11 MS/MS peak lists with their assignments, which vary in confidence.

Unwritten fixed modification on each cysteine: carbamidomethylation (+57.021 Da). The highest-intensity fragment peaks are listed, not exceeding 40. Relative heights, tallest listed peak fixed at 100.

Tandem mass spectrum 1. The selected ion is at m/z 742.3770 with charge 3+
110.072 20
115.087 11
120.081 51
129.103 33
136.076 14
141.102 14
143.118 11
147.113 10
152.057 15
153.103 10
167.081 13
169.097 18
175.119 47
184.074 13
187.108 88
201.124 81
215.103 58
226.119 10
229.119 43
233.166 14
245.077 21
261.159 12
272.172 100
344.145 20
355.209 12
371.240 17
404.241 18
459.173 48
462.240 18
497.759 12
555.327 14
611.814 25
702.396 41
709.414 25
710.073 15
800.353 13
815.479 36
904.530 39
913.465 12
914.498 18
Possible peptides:
  DIAPMPAMRRT[+79.9663]PPPIEPVR picked at isotope +1 0.90
Intensity explained: 25%
Order not shown by the fragments: D1-I2, A3-T11, P13-E16, P17-V18
Marked peaks:
y_1+ +R: 175.119
y_3+ +PV: 371.240
y_7++: 404.241
y_8+ +P: 904.530
b_2+ +DI: 229.119
b_11-H3PO4++: 611.814
a_2+: 201.124

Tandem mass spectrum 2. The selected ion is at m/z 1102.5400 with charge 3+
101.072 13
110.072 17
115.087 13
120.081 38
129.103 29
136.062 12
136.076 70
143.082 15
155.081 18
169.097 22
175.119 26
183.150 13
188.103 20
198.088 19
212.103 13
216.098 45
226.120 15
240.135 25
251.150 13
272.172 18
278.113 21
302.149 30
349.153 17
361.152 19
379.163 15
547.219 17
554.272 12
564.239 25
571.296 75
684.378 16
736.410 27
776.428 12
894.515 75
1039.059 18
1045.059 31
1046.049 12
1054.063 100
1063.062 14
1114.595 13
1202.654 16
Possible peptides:
  NTYNAPGFLPNGAAPHQGPVPGAT[+79.9663]PLLPNQGR picked at isotope +2 0.80
  NTYNAPGFLPN[+0.9840]GAAPHQGPVPGAT[+79.9663]PLLPNQGR picked at isotope +1 0.05
Marked peaks for the leading candidate:
y_1+ +R: 175.119
y_5+: 571.296
y_6+ +L: 684.378
y_8+ +PL: 894.515
b_2+ +NT: 216.098
b_3+ +Y: 379.163
b_5+ +NA: 564.239
y_5-NH3+: 554.272
y_12-H3PO4+: 1202.654
y_23-H3PO4++: 1114.595
b_2-H2O+: 198.088
b_3-H2O+: 361.152
b_5-NH3+: 547.219
a_2+: 188.103
internal AA-CO: 115.087
internal AA: 143.082
internal PG: 155.081
internal AP: 169.097
internal PN: 212.103
internal APG: 226.120
internal AAP: 240.135
internal YN: 278.113
internal PGF: 302.149
internal YNA: 349.153
immonium Q: 101.072
immonium H: 110.072
immonium F: 120.081
immonium Y: 136.076

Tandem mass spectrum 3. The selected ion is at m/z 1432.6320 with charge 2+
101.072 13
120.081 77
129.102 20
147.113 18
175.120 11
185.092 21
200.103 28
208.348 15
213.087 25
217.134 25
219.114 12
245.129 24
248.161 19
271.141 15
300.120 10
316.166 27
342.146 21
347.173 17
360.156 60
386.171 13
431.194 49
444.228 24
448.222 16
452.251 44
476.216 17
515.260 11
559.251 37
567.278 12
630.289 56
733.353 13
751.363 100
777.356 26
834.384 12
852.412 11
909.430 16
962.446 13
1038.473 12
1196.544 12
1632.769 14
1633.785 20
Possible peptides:
  DPFAQAFGQST[+79.9663]PPELSAEGTPSDGFTK picked at isotope +2 0.80
  DPFAQAFGQS[+79.9663]TPPELSAEGTPSDGFTK picked at isotope +2 0.20
Marked peaks for the leading candidate:
y_1+ +K: 147.113
y_2+ +T: 248.161
y_4+ +GF: 452.251
y_5+ +D: 567.278
y_7+ +PS: 751.363
y_8+ +T: 852.412
y_9+ +G: 909.430
y_10+ +E: 1038.473
y_12+ +SA: 1196.544
y_16+: 1632.769
b_2+ +DP: 213.087
b_3+ +F: 360.156
b_4+ +A: 431.194
b_5+ +Q: 559.251
b_6+ +A: 630.289
b_7+ +F: 777.356
b_8+ +G: 834.384
b_9+ +Q: 962.446
y_1-H2O+: 129.102
y_7-H2O+: 733.353
b_3-H2O+: 342.146
a_2+: 185.092
internal AQ: 200.103
internal PF-CO: 217.134
internal FA: 219.114
internal PF: 245.129
internal AQA: 271.141
internal PSD: 300.120
internal PFA: 316.166
internal FAQ: 347.173
internal PFAQ: 444.228
internal PFAQA: 515.260
immonium Q: 101.072
immonium F: 120.081
y_16+ isotope: 1633.785

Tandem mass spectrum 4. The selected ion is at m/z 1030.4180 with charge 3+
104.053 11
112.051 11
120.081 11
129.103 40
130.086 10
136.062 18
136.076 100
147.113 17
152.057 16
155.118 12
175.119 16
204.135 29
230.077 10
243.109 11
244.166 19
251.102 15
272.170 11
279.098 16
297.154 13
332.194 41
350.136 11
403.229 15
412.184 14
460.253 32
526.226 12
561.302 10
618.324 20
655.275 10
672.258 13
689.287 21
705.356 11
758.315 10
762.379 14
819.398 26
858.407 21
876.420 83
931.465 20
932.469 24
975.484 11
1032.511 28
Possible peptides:
  S[+79.9663]INDNYSYNSSSAYDYMGVGGGSGTGAGAGK picked at isotope +2 0.85
  anything else 0.15
Intensity explained: 76%
Order not shown by the fragments: S1-M17, G28-A29
Marked peaks:
y_1+ +K: 147.113
y_2+ +G: 204.135
y_4+ +GA: 332.194
y_5+ +A: 403.229
y_6+ +G: 460.253
y_7+ +T: 561.302
y_8+ +G: 618.324
y_9+ +S: 705.356
y_10+ +G: 762.379
y_11+ +G: 819.398
y_12+ +G: 876.420
y_13+ +V: 975.484
y_14+ +G: 1032.511
y_1-H2O+: 129.103
y_1-NH3+: 130.086
y_12-H2O+: 858.407
b_3-H3PO4+: 297.154
b_4-H3PO4+: 412.184
b_5-H3PO4+: 526.226
b_6-H3PO4+: 689.287
internal ND: 230.077
internal YS: 251.102
internal YD: 279.098
internal AYD: 350.136
immonium M: 104.053
immonium Y: 136.076

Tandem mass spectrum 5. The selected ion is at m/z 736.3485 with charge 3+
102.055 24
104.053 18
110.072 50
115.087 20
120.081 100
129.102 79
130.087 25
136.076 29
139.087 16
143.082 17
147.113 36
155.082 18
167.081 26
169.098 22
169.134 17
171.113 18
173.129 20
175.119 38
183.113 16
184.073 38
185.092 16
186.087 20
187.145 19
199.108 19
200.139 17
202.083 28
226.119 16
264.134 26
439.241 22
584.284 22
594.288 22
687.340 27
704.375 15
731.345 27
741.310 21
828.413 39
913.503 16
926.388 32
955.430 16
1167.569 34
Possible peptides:
  RAQT[+79.9663]GFANIPGTGEHELAEK picked at isotope +1 0.90
Intensity explained: 45%
Order not shown by the fragments: R1-F6, A7-N8, P10-E19
Marked peaks:
y_1+ +K: 147.113
y_11+: 1167.569
y_11++: 584.284
b_6+: 741.310
b_8+ +AN: 926.388
y_1-H2O+: 129.102
y_1-NH3+: 130.087
b_4-H3PO4+: 439.241
b_8-H3PO4+: 828.413
immonium E: 102.055
immonium H: 110.072
immonium F: 120.081

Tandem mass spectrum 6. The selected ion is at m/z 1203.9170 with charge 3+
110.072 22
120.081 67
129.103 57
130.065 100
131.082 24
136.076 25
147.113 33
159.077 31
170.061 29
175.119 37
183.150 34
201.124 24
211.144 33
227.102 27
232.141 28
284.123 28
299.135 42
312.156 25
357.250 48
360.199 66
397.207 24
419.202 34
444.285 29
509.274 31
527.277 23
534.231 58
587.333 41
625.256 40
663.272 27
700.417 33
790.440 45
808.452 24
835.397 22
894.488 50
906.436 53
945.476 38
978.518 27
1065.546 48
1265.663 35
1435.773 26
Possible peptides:
  SATGFSELEASSLAVGLPEGLMGNS[+79.9663]EVGHLNIGAGR picked at isotope +2 0.55
  anything else 0.45
Marked peaks:
y_1+ +R: 175.119
y_2+ +G: 232.141
y_4+ +GA: 360.199
y_6+ +NI: 587.333
y_7+ +L: 700.417
y_9+ +GH: 894.488
b_2+ +SA: 159.077
y_19-H3PO4++: 945.476
b_4-H2O+: 299.135
a_2+: 131.082
internal PEG: 284.123
internal GLPE: 397.207
immonium H: 110.072
immonium F: 120.081

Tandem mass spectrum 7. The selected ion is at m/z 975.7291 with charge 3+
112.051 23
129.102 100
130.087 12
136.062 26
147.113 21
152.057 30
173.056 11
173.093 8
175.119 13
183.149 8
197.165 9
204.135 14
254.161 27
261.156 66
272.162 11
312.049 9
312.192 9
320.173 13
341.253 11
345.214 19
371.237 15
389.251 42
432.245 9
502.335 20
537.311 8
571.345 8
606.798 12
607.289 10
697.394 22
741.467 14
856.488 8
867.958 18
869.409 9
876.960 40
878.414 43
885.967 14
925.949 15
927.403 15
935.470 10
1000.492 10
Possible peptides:
  KVLTEQEGDGDGDGDGDS[+79.9663]DDGS[+79.9663]IIKGGK picked at isotope +1 0.90
Intensity explained: 43%
Order not shown by the fragments: K1-L3, T4-E5, Q6-D9, G10-I23
Marked peaks:
y_1+ +K: 147.113
y_2+ +G: 204.135
y_3+ +G: 261.156
y_4+ +K: 389.251
y_5+ +I: 502.335
b_3+ +KVL: 341.253
b_5+ +TE: 571.345
b_9+: 1000.492
y_1-H2O+: 129.102
y_1-NH3+: 130.087
y_8-H3PO4+: 741.467
y_8-H3PO4++: 371.237
y_9-H3PO4+: 856.488

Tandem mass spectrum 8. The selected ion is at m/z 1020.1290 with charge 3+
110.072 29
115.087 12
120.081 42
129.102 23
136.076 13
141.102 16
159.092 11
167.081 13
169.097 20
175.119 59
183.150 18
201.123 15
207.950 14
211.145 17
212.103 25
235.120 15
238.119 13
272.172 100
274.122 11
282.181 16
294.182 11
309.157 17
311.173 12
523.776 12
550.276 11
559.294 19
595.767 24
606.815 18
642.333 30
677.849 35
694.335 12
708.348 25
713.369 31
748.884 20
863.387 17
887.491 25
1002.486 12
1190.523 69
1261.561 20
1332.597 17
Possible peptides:
  AS[+79.9663]PAPPHAQYPLAAAAMAAPTESHWYDR picked at isotope +1 0.99
Intensity explained: 61%
Order not shown by the fragments: A1-M17, P20-E22, S23-D27
Marked peaks:
y_1+ +R: 175.119
y_6+: 863.387
y_9+ +PTE: 1190.523
y_9++: 595.767
y_10+ +A: 1261.561
y_11+ +A: 1332.597
b_3-H3PO4+: 238.119
b_4-H3PO4+: 309.157
b_10-H3PO4+: 1002.486
b_12-H3PO4++: 606.815
b_13-H3PO4++: 642.333
b_14-H3PO4++: 677.849
b_15-H3PO4++: 713.369
b_16-H3PO4++: 748.884
internal PA-CO: 141.102
internal PA: 169.097
internal PL-CO: 183.150
internal PL: 211.145
internal PH: 235.120
internal AAM: 274.122
internal PLA: 282.181
internal PPHAQY: 694.335
immonium H: 110.072
immonium Y: 136.076
immonium W: 159.092

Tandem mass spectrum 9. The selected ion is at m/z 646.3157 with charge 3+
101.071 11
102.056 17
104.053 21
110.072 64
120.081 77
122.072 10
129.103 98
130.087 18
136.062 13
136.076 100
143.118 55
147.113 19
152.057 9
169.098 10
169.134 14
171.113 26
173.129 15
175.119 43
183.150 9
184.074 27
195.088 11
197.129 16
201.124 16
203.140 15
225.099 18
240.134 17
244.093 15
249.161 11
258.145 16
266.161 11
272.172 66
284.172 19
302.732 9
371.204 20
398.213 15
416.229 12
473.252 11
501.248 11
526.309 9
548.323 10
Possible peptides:
  GLSLHGAYVEDGLKGS[+79.9663]PR picked at isotope +1 0.25
  anything else 0.75
Marked peaks:
y_1+ +R: 175.119
y_2+ +P: 272.172
b_2+ +GL: 171.113
b_3+ +S: 258.145
y_4-H3PO4+: 398.213
y_5-H3PO4+: 526.309
b_3-H2O+: 240.134
a_2+: 143.118
internal LS-CO: 173.129
internal HG: 195.088
internal LS: 201.124
immonium E: 102.056
immonium H: 110.072
immonium Y: 136.076

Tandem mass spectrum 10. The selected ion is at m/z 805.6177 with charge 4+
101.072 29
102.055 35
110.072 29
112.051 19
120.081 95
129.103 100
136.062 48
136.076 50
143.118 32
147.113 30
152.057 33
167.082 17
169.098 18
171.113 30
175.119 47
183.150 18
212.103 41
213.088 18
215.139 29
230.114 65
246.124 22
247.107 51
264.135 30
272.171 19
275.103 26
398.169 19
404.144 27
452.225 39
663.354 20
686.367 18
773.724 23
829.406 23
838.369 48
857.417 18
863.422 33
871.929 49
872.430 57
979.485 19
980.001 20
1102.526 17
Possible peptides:
  QYELTPNADMSKPSSRPTS[+79.9663]PLPSSDYNR picked at isotope +1 0.30
  QYELTPNADMSKPS[+79.9663]SRPTSPLPSSDYNR picked at isotope +1 0.10
  QYELTPNADMSKPSS[+79.9663]RPTSPLPSSDYNR picked at isotope +1 0.10
  QYELTPNADMSKPSSRPT[+79.9663]SPLPSSDYNR picked at isotope +1 0.05
  anything else 0.45
Marked peaks for the leading candidate:
y_1+ +R: 175.119
y_3+ +YN: 452.225
y_7+: 838.369
y_16-H3PO4++: 871.929
y_18-H3PO4++: 979.485
y_20-H3PO4++: 1102.526
b_2-NH3+: 275.103
b_3-NH3+: 404.144
a_1+: 101.072
a_2+: 264.135
internal PNAD: 398.169
immonium E: 102.055
immonium Y: 136.076
y_16-H3PO4++ isotope: 872.430

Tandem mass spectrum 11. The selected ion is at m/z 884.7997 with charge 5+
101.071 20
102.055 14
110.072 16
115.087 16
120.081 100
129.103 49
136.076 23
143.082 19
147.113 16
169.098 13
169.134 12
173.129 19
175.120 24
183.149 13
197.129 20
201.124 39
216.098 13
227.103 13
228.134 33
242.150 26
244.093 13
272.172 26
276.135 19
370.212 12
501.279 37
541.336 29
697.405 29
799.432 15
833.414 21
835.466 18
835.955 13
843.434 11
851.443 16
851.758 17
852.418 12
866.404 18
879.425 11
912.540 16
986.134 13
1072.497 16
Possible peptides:
  AAVQFGAFSLNEEDDIDGDREEPETRPQPPQDS[+79.9663]PVTQPR picked at isotope +2 0.55
  anything else 0.45
Marked peaks:
y_1+ +R: 175.120
y_2+ +P: 272.172
y_4+ +TQ: 501.279
y_6+ +PV: 697.405
b_2+ +AA: 143.082
b_3+ +V: 242.150
b_4+ +Q: 370.212
b_9+: 879.425
y_15-H3PO4++: 843.434
a_2+: 115.087
a_9+: 851.443
internal FGA: 276.135
immonium Q: 101.071
immonium E: 102.055
immonium F: 120.081

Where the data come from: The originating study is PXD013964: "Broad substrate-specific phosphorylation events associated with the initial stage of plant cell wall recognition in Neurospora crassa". The origin of the sample is Neurospora crassa. Digest: trypsin. Instrument: Q Exactive.